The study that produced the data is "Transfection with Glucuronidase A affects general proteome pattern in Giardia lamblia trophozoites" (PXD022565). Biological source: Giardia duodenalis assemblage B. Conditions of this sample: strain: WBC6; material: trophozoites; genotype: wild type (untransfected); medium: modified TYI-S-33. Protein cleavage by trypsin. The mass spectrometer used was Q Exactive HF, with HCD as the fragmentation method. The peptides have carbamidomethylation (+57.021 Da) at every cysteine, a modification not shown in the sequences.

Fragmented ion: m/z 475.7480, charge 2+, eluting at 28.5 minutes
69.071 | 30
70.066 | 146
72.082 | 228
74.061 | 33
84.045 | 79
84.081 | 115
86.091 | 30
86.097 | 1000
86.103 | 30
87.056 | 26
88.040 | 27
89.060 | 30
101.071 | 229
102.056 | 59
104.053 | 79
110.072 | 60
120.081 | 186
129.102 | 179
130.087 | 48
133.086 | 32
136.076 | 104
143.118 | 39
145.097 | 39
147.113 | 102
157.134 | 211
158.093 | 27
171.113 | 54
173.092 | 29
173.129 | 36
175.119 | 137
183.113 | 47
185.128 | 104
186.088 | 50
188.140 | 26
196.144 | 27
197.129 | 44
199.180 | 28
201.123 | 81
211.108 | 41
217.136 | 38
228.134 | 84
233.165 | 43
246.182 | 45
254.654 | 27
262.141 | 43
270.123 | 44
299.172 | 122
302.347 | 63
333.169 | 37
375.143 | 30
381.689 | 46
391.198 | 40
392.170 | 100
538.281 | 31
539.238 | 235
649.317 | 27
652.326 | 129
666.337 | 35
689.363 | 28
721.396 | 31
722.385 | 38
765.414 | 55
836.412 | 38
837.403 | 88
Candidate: LGQIFGCR
Probability correct: 0.99
Alternatives: none
Modified residues: only the fixed ones
Formula: C41H67N13O11S
Monoisotopic mass: 949.4804 Da
Bonds covered: 6 of 7
Order not fixed by the main ion series: G6-C7
Matched peaks:
84.045,Imm-Q-NH3
86.097,Imm-L/I
101.071,Imm-Q
120.081,Imm-F
143.118,a2
158.093,y1-NH3
171.113,b2
175.119,y1
186.088,internal GQ
270.123,y4^2
299.172,b3
375.143,y3-NH3
392.170,y3
539.238,y4
652.326,y5
837.403,y7